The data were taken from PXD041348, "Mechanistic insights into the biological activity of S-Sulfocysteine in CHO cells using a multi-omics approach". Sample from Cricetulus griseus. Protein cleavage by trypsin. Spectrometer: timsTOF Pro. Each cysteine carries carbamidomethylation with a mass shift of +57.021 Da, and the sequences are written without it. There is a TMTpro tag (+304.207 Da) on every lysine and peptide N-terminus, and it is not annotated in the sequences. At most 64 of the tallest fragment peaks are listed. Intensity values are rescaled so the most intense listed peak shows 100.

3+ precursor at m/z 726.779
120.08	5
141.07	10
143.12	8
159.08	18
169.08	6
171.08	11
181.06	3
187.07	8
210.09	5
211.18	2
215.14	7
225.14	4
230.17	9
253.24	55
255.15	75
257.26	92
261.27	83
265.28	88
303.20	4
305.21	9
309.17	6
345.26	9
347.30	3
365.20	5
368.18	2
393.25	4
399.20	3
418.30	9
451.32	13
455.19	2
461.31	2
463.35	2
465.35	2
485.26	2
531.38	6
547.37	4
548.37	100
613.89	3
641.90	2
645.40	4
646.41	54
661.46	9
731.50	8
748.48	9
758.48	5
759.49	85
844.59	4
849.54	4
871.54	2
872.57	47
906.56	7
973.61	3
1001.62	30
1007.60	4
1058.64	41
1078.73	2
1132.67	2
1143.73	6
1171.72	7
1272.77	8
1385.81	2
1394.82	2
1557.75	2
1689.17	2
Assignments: 451.32 [y1 +K], 548.37 [y2 +P], 661.46 [y3 +L], 748.48 [y4 +S], 849.54 [y5 +T], 906.56 [y6 +G], 1007.60 [y7 +T], 418.30 [b1 +L], 531.38 [b2 +L], 646.41 [b3 +D], 759.49 [b4 +L], 872.57 [b5 +L], 1001.62 [b6 +E], 1058.64 [b7 +G], 1171.72 [b8 +L], 1272.77 [b9 +T], 731.50 [a4], 215.14 [int. LT], 305.21 [intact tag]
Candidate sequences: {"LLDLLEGLTGTSLPK": "very high, 99%"}
PTMs: only the fixed ones
Formula: C87[13C]14H174N18[15N]4O29
Calculated monoisotopic mass: 2177.3168 Da
Intensity explained: 44%
Backbone bonds with an ion: 14 of 14
Protein match: Utrophin (Utrn, A0A8C2MXZ2)
Protein's organism: Cricetulus griseus
Measured neutral mass: 2177.315 Da
Order not fixed by the main ion series: none